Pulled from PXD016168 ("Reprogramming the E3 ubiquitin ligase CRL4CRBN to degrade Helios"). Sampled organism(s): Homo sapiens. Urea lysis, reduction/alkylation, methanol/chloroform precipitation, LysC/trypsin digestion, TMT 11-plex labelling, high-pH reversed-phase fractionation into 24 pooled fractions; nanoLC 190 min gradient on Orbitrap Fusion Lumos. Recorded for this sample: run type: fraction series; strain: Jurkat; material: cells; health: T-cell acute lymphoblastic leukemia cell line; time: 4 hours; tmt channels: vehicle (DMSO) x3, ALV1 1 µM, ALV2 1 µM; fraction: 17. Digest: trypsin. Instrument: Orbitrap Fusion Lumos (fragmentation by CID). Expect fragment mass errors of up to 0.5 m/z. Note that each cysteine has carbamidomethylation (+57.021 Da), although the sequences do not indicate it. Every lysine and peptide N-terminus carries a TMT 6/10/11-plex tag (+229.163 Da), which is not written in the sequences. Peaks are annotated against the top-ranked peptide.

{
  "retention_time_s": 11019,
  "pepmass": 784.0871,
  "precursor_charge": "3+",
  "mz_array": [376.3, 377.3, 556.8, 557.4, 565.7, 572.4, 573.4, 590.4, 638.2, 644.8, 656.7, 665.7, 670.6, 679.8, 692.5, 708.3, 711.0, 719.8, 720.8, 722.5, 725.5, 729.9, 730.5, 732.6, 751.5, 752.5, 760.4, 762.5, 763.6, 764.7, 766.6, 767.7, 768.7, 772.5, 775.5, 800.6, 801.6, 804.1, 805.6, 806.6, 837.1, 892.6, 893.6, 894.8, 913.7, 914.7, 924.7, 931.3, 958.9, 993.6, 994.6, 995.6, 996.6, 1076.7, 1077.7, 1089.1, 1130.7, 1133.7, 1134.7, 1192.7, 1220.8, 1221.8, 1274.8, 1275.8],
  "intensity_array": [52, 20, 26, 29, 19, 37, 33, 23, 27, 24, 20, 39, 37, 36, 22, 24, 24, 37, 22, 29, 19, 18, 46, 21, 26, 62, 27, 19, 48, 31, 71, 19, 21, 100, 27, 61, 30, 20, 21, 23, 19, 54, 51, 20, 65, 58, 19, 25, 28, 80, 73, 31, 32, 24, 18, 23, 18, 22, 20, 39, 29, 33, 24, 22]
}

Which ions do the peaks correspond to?
572.4 b3-H2O; 590.4 b3; 638.2 y11^2+; 679.8 b10^2+; 692.5 y5; 719.8 y12^2+; 729.9 b11^2+; 800.6 b5; 801.6 b5 isotope; 805.6 y6; 892.6 y7; 913.7 b6; 924.7 y16^2+; 958.9 b15^2+; 993.6 y8; 1076.7 b7; 1077.7 b7 isotope; 1089.1 b17^2+; 1130.7 y9; 1133.7 b8; 1134.7 b8 isotope; 1220.8 b9; 1274.8 y11; 1275.8 y11 isotope

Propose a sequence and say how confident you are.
{"LCSPILYGSHTSLQEFLR": "99%"}

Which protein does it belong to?
Nischarin (NISCH, Q9Y2I1), residues 819 to 836.

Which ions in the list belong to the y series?
y5, y6, y7, y8, y9, y11, y12 and y16.

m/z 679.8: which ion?
The identity of the m/z 679.8 peak is b10^2+: the first 10 residues (LCSPILYGSH), charge 2+.